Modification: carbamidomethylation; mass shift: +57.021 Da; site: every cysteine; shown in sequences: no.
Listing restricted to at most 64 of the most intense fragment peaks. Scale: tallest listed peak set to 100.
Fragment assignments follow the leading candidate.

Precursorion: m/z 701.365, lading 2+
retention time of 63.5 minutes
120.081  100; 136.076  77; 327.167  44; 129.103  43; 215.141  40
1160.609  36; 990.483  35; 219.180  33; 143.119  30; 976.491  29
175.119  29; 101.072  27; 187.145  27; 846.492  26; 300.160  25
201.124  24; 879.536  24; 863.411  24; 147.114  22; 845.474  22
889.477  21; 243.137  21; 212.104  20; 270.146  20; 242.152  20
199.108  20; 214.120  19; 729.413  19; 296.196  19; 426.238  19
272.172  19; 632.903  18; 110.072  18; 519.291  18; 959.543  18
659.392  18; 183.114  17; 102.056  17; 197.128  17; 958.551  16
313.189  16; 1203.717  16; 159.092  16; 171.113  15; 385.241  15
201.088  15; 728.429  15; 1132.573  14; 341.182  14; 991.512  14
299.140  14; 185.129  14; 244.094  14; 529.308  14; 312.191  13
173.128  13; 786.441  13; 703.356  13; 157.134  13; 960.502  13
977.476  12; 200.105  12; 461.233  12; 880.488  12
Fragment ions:
  101.072 immonium Q
  102.056 immonium E
  129.103 y1-18
  147.114 y1
  171.113 a2
  199.108 b2
  242.152 a3
  270.146 b3
  327.167 b4
  426.238 b5
  461.233 y4
  703.356 y6
  976.491 y8
  1132.573 y10
Best hit: (fo)-VAAGVLCELAQDK
Estimated confidence: fairly high
Lower-ranked matches: none in contention
Molecular formula: C59H100N16O21S
Calculated mass: 1400.6970 Da
Explained intensity: 22%
Measured neutral mass: 1400.715 Da
Order not shown by the fragments: V1-A2, L6-C7, E8-L9, A10-D12

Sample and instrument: The biological source of the sample is Homo sapiens. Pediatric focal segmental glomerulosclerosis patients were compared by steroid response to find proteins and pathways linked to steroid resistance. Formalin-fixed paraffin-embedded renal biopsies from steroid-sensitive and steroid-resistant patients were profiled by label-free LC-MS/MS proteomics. Sample details: material: kidney biopsy, formalin-fixed paraffin-embedded; clinical group: focal segmental glomerulosclerosis (children). Enzymatic digestion was performed using trypsin. Instrument used: Q Exactive HF. Fragmentation used: HCD.